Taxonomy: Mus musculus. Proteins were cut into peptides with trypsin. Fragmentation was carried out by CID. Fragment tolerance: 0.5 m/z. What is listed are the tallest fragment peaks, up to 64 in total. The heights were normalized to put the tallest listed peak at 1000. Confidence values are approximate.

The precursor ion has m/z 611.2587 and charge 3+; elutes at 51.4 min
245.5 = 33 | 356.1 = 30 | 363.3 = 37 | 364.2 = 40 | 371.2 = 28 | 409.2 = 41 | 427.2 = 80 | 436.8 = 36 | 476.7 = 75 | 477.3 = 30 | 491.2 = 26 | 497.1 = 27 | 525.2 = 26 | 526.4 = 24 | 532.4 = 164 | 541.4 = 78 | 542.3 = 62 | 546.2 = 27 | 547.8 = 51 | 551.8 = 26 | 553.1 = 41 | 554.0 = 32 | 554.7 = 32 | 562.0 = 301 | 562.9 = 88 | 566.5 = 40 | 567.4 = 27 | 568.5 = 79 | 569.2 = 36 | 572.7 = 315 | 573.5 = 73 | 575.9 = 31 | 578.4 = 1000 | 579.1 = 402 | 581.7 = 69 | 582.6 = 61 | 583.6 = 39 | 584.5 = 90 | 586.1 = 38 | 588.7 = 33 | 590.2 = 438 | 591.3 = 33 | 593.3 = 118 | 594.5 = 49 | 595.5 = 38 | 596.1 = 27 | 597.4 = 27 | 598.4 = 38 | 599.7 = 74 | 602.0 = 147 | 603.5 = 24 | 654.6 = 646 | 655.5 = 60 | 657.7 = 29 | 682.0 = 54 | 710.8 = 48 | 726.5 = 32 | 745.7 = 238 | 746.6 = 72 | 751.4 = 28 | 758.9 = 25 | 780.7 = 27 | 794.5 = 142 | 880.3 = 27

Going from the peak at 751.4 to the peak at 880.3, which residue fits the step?
With a residue mass of 129.0, glutamate (E) matches the gap of 128.9.

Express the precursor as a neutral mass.
1830.754 Da; that is (m/z − 1.00728) times 3.

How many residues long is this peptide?
A total of 15 residues.

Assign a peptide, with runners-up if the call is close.
M[+15.9949]PS[+79.9663]IPEEPEHGDLER, very strong, 99%

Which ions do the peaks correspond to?
427.2 is b4-H3PO4 | 525.2 is b4 | 532.4 is y4 or y9-H2O(2+) | 578.4 is precursor-H3PO4(3+) | 602.0 is b11-H3PO4(2+) | 654.6 is y11(2+) | 745.7 is y13-H3PO4(2+) | 751.4 is b6 | 794.5 is y13(2+) | 880.3 is b7

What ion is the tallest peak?
The ion precursor-H3PO4(3+) gives the peak at m/z 578.4; it corresponds to the whole peptide after loss of phosphoric acid.

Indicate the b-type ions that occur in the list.
b4, b6 and b7.